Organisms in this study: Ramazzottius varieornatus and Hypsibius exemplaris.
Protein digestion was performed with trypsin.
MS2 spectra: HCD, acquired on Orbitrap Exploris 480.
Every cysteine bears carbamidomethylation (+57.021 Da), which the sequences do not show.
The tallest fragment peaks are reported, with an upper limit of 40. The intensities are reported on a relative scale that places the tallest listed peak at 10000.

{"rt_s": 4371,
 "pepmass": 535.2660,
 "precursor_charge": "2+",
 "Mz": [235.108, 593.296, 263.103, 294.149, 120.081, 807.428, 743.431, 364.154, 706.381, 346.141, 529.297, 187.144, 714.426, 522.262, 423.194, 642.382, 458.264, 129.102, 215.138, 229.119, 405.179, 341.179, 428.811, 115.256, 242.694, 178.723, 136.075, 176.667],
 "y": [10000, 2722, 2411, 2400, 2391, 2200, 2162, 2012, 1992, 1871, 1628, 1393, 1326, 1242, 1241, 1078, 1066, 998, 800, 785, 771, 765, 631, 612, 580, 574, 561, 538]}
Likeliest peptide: DFTLAVEM(ox)K
Conf.: almost certain
Close rivals: n/a
Formula: C47H76N10O16S
Calculated mass: 1068.5161 Da
Mass error: +1.2 ppm
Matched intensity: 88%
Measured neutral mass: 1068.517 Da
Residues whose order the peaks leave open: D1-F2, M8-K9
Fragment annotation:
mz,ion
294.149,y2
423.194,y3
522.262,y4
593.296,y5
706.381,y6
807.428,y7
263.103,b2
364.154,b3
129.102,y1-H2O
405.179,y3-H2O
458.264,y4-CH4SO
529.297,y5-CH4SO
642.382,y6-CH4SO
743.431,y7-CH4SO
346.141,b3-H2O
235.108,a2
187.144,int. TL-CO
215.138,int. TL
229.119,int. VE
120.081,Imm-F